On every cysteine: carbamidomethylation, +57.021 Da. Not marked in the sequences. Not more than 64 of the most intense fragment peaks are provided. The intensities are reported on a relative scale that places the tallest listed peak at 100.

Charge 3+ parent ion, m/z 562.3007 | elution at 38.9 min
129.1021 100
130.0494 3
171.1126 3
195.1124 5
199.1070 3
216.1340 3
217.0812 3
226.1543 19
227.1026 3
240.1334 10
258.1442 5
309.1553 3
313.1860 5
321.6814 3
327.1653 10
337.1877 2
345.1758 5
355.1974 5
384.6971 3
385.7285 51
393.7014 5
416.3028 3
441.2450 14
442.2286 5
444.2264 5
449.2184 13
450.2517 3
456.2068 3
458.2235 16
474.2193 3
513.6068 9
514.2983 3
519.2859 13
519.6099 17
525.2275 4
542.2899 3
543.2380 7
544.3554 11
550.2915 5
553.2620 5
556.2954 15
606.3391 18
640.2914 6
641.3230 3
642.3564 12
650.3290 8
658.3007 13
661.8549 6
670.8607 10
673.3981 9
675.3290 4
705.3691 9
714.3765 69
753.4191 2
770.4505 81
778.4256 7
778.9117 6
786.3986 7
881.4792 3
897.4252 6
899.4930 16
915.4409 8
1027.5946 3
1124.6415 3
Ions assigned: 129.1021 [y1-H2O], 130.0494 [b1], 199.1070 [internal EP-CO], 216.1340 [internal KS], 217.0812 [internal SE], 226.1543 [internal PK], 227.1026 [internal EP], 240.1334 [b2-H2O], 258.1442 [b2], 313.1860 [internal SPK], 327.1653 [b3-H2O], 337.1877 [internal PKE-H2O], 345.1758 [b3], 355.1974 [internal PKE], 384.6971 [b7-H2O^2], 385.7285 [y6^2], 393.7014 [b7^2], 441.2450 [y7-H2O^2], 442.2286 [internal ESPK], 449.2184 [b8-H2O^2], 450.2517 [y7^2], 456.2068 [b4-H2O], 458.2235 [b8^2], 474.2193 [b4], 514.2983 [y8^2], 519.2859 [y13^3], 543.2380 [b5-H2O], 544.3554 [y4], 556.2954 [prec-H2O^3], 606.3391 [y10^2], 640.2914 [b6-H2O], 658.3007 [b6], 661.8549 [y11-H2O^2], 670.8607 [y11^2], 673.3981 [y5], 705.3691 [y12-H2O^2], 714.3765 [y12^2], 753.4191 [y6-NH3], 770.4505 [y6], 778.4256 [y13^2], 786.3986 [b7], 881.4792 [y7-H2O], 897.4252 [b8-H2O], 899.4930 [y7], 915.4409 [b8], 1027.5946 [y8], 1124.6415 [y9]
Top candidate: (+42.01)-SKSESPKEPEQLRK
ID confidence: high, 99%
Other candidates: none close
Modified residues: acetylation on the N-terminus | Precursor error: +0.7 ppm | Matched intensity: 86% | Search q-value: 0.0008 | Order not fixed by the main ion series: Q11-K14

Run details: The study's record names Homo sapiens and Mus musculus. Protease used: trypsin. Acquisition instrument: Q Exactive.